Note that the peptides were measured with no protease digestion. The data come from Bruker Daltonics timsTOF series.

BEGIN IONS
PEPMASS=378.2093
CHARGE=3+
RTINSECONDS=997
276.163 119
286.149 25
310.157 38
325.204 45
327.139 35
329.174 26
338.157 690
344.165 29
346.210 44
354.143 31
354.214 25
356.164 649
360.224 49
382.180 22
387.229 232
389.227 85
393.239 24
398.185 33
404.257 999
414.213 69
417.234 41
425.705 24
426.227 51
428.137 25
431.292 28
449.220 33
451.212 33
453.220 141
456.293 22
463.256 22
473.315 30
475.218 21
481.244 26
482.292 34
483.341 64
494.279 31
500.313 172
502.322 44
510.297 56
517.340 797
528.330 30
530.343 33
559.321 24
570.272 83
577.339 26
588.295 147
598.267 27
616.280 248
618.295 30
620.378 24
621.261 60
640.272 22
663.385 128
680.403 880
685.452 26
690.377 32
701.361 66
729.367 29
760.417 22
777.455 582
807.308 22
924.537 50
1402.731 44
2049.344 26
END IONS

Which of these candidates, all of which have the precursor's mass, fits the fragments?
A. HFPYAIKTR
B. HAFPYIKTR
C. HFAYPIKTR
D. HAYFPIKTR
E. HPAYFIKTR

Select B (HAFPYIKTR). b and y ions matched in the spectrum: 6 for A, 10 for B, 8 for C, 6 for D and 5 for E.

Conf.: high, 99%
Matched peaks: 276.163: y(2), 338.157: b(3)-H2O, 356.164: b(3), 387.229: y(3)-NH3, 389.227: y(6)^2, 404.257: y(3), 453.220: b(4), 500.313: y(4)-NH3, 517.340: y(4), 588.295: a(5), 598.267: b(5)-H2O, 616.280: b(5), 663.385: y(5)-NH3, 680.403: y(5), 701.361: a(6), 729.367: b(6), 760.417: y(6)-NH3, 777.455: y(6)